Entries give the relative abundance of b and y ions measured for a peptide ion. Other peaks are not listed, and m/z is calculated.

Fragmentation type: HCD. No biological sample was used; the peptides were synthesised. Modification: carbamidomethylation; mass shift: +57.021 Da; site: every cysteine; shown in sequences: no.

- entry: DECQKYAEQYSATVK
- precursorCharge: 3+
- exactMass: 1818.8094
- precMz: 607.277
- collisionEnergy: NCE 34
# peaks
{1287.6580, 0.04} [y11]
{1159.5630, 0.14} [y10]
{1024.4041, 0.05} [b8]
{996.4996, 0.17} [y9]
{925.4625, 0.25} [y8]
{895.3615, 0.20} [b7]
{824.3243, 0.17} [b6]
{796.4199, 0.32} [y7]
{788.3772, 0.26} [y13^2]
{668.3614, 0.87} [y6]
{661.2610, 0.10} [b5]
{644.3326, 0.13} [y11^2]
{533.1660, 0.13} [b4]
{505.2980, 0.84} [y5]
{418.2660, 0.21} [y4]
{405.1075, 0.24} [b3]
{347.2289, 0.33} [y3]
{334.6843, 0.04} [y6^2]
{246.1812, 0.31} [y2]
{245.0768, 0.67} [b2]
{147.1128, 1.00} [y1]

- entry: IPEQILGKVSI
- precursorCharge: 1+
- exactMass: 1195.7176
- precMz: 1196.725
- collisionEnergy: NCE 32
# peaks
{1083.6409, 0.09} [y10]
{1065.6302, 0.10} [b10]
{978.5983, 0.43} [b9]
{879.5298, 0.41} [b8]
{857.5455, 0.04} [y8]
{751.4349, 0.13} [b7]
{729.4869, 0.03} [y7]
{694.4134, 0.24} [b6]
{616.4028, 0.11} [y6]
{581.3293, 0.81} [b5]
{503.3188, 0.13} [y5]
{468.2453, 1.00} [b4]
{446.2973, 0.09} [y4]
{340.1867, 0.10} [b3]
{211.1441, 0.05} [b2]

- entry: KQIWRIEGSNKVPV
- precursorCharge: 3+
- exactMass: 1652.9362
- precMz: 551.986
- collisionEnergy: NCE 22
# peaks
{763.4279, 0.17} [y13^2]
{720.4095, 0.93} [b12^2]
{699.3986, 0.07} [y12^2]
{670.8753, 0.23} [b11^2]
{642.8566, 0.02} [y11^2]
{477.7796, 0.02} [b7^2]
{370.2449, 0.01} [b3]
{314.2074, 0.04} [y3]
{257.1608, 0.01} [b2]
{215.1390, 1.00} [y2]
{118.0863, 0.03} [y1]

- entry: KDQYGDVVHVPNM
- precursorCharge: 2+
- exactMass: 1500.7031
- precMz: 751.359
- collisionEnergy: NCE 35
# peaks
{1141.5636, 0.23} [b10]
{1130.5299, 0.02} [y10]
{1042.4952, 0.19} [b9]
{967.4666, 0.01} [y9]
{905.4363, 0.25} [b8]
{806.3679, 0.09} [b7]
{707.2995, 0.08} [b6]
{696.3497, 0.02} [y6]
{676.8333, 0.01} [b12^2]
{597.2814, 0.03} [y5]
{592.2725, 0.02} [b5]
{571.2855, 0.03} [b10^2]
{535.2511, 0.03} [b4]
{521.7513, 0.23} [b9^2]
{460.2224, 0.09} [y4]
{372.1878, 0.05} [b3]
{361.1540, 1.00} [y3]
{264.1013, 0.32} [y2]
{244.1292, 0.07} [b2]
{150.0583, 0.04} [y1]

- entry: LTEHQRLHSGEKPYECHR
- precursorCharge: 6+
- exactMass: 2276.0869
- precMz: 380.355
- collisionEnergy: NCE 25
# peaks
{861.3672, 0.09} [y6]
{764.3145, 0.18} [y5]
{631.7828, 0.09} [y10^2]
{601.2511, 0.25} [y4]
{599.6252, 0.11} [y14^3]
{556.9390, 0.04} [y13^3]
{495.2347, 0.10} [y7^2]
{472.2085, 0.27} [y3]
{467.2106, 0.04} [y11^3]
{431.1872, 1.00} [y6^2]
{421.5243, 0.19} [y10^3]
{392.5136, 0.04} [y9^3]
{387.2037, 0.03} [b10^3]
{382.6609, 0.18} [y5^2]
{330.4922, 0.02} [y7^3]
{312.1779, 0.18} [y2]
{301.1292, 0.02} [y4^2]
{287.7939, 0.32} [y6^3]
{236.6079, 0.19} [y3^2]
{215.1390, 0.05} [b2]
{175.1190, 0.23} [y1]
{156.5926, 0.02} [y2^2]

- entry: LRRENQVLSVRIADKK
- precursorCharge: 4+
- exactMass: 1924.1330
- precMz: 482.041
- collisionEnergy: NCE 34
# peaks
{1096.6222, 0.01} [b9]
{669.3791, 0.01} [b5]
{598.3489, 0.01} [b10^2]
{593.6831, 0.38} [b15^3]
{574.3559, 0.01} [y5]
{564.8586, 0.01} [y10^2]
{555.3362, 0.01} [b4]
{550.9848, 1.00} [b14^3]
{548.8147, 0.04} [b9^2]
{515.3244, 0.03} [y9^2]
{512.6425, 0.02} [b13^3]
{505.2987, 0.02} [b8^2]
{488.9634, 0.01} [b12^3]
{461.2718, 0.01} [y4]
{458.7823, 0.01} [y8^2]
{451.2687, 0.04} [b11^3]
{448.7567, 0.02} [b7^2]
{399.2225, 0.03} [b6^2]
{390.2347, 0.01} [y3]
{335.1932, 0.04} [b5^2]
{287.6816, 0.01} [y5^2]
{278.1717, 0.02} [b4^2]
{275.2078, 0.15} [y2]
{213.6504, 0.01} [b3^2]
{147.1128, 0.14} [y1]

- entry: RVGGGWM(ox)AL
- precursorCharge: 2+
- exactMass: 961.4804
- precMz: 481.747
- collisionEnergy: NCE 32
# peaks
{831.3930, 0.20} [b8]
{760.3559, 0.36} [b7]
{613.3205, 1.00} [b6]
{380.6816, 0.18} [b7^2]
{307.1639, 0.23} [b6^2]
{203.1390, 0.48} [y2]
{132.1019, 0.92} [y1]

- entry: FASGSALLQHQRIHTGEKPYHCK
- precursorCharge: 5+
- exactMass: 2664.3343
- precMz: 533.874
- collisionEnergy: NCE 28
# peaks
{1016.5183, 0.09} [y16^2]
{959.9763, 0.09} [y15^2]
{895.9470, 0.24} [y14^2]
{827.4175, 0.15} [y13^2]
{816.4169, 0.35} [y21^3]
{787.4062, 0.99} [y20^3]
{768.3990, 0.79} [y19^3]
{763.3882, 0.12} [y12^2]
{739.3884, 0.80} [y18^3]
{715.7094, 0.96} [y17^3]
{704.3185, 0.45} [y5]
{678.0146, 1.00} [y16^3]
{640.3199, 0.44} [y15^3]
{634.3195, 0.25} [b7]
{628.7957, 0.10} [y10^2]
{597.6338, 0.39} [y14^3]
{560.2662, 0.10} [y9^2]
{551.9474, 0.12} [y13^3]
{521.2354, 0.07} [b6]
{509.2613, 0.08} [y12^3]
{444.2024, 0.14} [y3]
{352.6629, 0.41} [y5^2]
{307.1435, 0.39} [y2]
{306.1448, 0.06} [b3]
{219.1128, 0.93} [b2]
{147.1128, 0.18} [y1]

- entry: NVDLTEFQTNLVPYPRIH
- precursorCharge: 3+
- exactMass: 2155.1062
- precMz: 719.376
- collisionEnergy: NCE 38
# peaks
{1209.6738, 0.05} [y10]
{1108.6262, 0.03} [y9]
{994.5833, 0.03} [y8]
{881.4992, 0.12} [y7]
{819.3883, 0.03} [b7]
{782.4308, 1.00} [y6]
{685.3780, 0.03} [y5]
{543.2773, 0.03} [b5]
{522.3147, 0.22} [y4]
{442.2296, 0.03} [b4]
{425.2619, 0.02} [y3]
{391.7190, 0.04} [y6^2]
{329.1456, 0.18} [b3]
{269.1608, 0.07} [y2]
{214.1186, 0.24} [b2]
{156.0768, 0.73} [y1]